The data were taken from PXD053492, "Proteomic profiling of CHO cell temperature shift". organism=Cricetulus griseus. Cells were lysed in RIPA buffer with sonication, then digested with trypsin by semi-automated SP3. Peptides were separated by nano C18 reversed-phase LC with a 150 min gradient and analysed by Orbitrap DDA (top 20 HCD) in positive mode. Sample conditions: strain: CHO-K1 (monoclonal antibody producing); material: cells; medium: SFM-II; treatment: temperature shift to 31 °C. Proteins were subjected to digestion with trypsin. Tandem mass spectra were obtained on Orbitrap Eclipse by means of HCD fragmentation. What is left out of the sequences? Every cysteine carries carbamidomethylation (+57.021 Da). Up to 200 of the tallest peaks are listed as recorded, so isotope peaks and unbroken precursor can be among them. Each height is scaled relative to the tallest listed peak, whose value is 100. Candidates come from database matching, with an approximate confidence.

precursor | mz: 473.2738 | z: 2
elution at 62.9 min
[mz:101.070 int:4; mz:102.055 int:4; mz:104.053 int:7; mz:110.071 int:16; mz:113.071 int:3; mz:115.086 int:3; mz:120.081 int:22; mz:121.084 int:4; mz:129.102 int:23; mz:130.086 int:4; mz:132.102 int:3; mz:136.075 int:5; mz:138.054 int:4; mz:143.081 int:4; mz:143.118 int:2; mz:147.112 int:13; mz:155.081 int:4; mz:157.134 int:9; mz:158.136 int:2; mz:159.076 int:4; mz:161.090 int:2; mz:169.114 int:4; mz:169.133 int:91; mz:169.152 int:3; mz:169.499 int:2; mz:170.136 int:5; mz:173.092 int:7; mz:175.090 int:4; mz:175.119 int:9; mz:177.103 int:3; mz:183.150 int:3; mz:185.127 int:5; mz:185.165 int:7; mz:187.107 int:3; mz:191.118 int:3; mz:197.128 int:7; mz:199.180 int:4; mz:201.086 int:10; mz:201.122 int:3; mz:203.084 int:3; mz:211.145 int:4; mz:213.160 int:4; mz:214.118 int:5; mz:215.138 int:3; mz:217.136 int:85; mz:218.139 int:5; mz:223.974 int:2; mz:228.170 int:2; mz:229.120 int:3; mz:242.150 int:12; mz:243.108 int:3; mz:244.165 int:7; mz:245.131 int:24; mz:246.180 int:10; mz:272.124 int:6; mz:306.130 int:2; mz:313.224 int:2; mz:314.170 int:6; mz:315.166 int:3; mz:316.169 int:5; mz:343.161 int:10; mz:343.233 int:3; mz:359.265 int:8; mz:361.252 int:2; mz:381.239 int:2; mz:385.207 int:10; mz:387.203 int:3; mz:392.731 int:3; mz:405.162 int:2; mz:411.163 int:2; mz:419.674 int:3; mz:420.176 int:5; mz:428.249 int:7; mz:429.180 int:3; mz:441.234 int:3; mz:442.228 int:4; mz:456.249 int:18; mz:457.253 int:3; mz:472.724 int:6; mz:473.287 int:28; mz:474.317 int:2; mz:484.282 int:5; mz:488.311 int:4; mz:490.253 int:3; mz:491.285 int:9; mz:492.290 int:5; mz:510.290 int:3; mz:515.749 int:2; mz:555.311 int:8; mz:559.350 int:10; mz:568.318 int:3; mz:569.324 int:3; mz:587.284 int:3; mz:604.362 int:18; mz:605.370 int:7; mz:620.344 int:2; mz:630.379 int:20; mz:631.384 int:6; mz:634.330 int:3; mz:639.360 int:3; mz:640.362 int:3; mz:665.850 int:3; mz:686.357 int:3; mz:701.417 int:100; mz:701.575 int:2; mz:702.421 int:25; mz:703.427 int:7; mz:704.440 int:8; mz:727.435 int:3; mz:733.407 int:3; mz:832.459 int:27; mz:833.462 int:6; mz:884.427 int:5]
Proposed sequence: LMAAAELVK
Confidence: firm
Modified residues: none
Bonds covered: 8 of 8
Stretches of unproven order: none
Assignments: Imm-E at 102.055, Imm-M at 104.053, y1-H2O at 129.102, y1-NH3 at 130.086, y1 at 147.112, int AAA at 214.118, a2 at 217.136, a2 M+1 at 218.139, y2-H2O at 228.170, b2 at 245.131, y2 at 246.180, int AAE at 272.124, int AEL at 314.170, b3 at 316.169, int AAAE at 343.161, y3 at 359.265, int AAEL at 385.207, b4 at 387.203, y4 at 488.311, y5 at 559.350, b6 at 587.284, y6 at 630.379, y6 M+1 at 631.384, y7 at 701.417, y7 M+1 at 702.421, y7 M+2 at 703.427, y8 at 832.459, y8 M+1 at 833.462